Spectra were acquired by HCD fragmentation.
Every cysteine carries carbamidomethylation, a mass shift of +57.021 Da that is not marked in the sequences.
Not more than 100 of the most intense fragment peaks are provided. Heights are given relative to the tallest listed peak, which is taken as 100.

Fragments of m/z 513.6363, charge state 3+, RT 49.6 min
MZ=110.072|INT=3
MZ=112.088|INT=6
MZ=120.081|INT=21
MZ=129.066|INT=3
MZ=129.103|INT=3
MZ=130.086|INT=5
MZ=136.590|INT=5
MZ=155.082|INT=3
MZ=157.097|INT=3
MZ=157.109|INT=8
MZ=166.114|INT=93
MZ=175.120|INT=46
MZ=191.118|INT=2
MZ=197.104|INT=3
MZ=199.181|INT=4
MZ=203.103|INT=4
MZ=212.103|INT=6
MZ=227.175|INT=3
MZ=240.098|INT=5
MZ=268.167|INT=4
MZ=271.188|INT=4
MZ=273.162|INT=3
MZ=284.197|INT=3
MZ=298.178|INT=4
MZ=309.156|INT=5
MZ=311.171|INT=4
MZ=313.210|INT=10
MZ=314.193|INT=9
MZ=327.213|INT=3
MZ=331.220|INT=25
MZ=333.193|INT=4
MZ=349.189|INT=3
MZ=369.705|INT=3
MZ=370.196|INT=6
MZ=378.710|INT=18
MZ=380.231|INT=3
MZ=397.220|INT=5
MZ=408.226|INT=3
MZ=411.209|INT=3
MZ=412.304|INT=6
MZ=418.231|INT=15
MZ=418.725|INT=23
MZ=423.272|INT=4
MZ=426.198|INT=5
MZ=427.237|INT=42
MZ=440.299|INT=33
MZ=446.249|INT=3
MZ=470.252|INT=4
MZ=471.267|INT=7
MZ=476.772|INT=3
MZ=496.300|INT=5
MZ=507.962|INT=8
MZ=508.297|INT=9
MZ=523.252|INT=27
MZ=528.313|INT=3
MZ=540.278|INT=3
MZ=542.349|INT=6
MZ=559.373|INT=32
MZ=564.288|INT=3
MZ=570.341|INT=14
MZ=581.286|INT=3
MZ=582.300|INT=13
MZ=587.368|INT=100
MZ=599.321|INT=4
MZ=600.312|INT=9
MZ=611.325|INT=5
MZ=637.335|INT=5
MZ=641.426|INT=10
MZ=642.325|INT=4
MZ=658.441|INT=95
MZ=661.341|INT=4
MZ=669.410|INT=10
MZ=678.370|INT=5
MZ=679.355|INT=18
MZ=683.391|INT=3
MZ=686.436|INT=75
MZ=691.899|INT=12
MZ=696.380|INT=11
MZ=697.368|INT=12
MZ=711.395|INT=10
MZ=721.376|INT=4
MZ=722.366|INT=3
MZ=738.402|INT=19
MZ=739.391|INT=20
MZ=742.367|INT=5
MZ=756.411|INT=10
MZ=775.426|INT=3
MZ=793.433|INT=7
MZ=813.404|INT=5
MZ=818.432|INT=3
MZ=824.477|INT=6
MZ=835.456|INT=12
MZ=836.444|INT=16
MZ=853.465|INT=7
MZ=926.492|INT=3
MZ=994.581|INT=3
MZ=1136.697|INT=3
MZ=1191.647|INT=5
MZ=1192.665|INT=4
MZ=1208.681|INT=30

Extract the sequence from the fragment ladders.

Precursor (3+) at m/z 513.6363: neutral mass 1537.887 Da.

y series | from C-terminus | start H2O + H+ (19.018):
y1 175.120: +156.102 = R
y2 331.220: +156.100 = R
y3 446.249: +115.029 = D
y ion 756.411: +310.162 = a gap, left open
y ion 853.465: +97.054 = P
From the final y ion to the full peptide (MH+): 685.43 = a gap, left open

b ions: N-terminus first, starting mass one proton (1.007):
b ion 327.213: +326.206 = a gap, left open
b ion 440.299: +113.086 = L/I
b ion 587.368: +147.069 = F
b ion 686.436: +99.068 = V
b ion 994.581: +308.145 = a gap, left open
b ion 1208.681: +214.100 = a mass that would fit D + V
Mass difference, last b ion to MH+ minus H2O: 312.20 = a gap consistent with R + R

From b 994.581, y 756.411 and the neutral mass: 211.09 = a mass that would fit N + P
From b 994.581, y 446.249 and the neutral mass: 99.07 = V

That gives (326.206 Da)LFVP(211.09 Da)VDRR; these steps do not settle the rest. L is written for L/I.

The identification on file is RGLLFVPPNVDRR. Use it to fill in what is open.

326.206 Da is RGL, whose residues add up to 326.207.
211.09 Da is PN, whose residues add up to 211.096.
Peptide mass: 1537.884 Da (calculated).

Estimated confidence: almost certain, 99%
Peak labels:
ion	m/z
y1	175.120
y2	331.220
y2^2	166.114
y3	446.249
y4^2	273.162
y6	756.411
y6^2	378.710
y7	853.465
y7^2	427.237
y8^2	476.772
y12^2	691.899
b3	327.213
b4	440.299
b5	587.368
b6	686.436
b9	994.581
b11	1208.681
y1-H2O	157.109
y2-H2O	313.210
y2-NH3	314.193
y6-H2O	738.402
y6-NH3	739.391
y6-H2O^2	369.705
y6-NH3^2	370.196
y7-H2O	835.456
y7-NH3	836.444
y7-H2O^2	418.231
y7-NH3^2	418.725
y12-NH3^2	683.391
b2-NH3	197.104
b4-NH3	423.272
b5-NH3	570.341
b6-NH3	669.410
b11-NH3	1191.647
a4	412.304
a5	559.373
a6	658.441
prec-NH3^3	507.962
int. LL-CO	199.181
int. PN	212.103
int. LL	227.175
int. GLL	284.197
int. PPN	309.156
int. PNV	311.171
int. VPPN	408.226
int. PNVD	426.198
int. PPNVD	523.252
int. PNVDR	582.300
int. PPNVDR	679.355
imm. R-NH3	112.088
imm. F	120.081
prec-NH3^3 isotope	508.297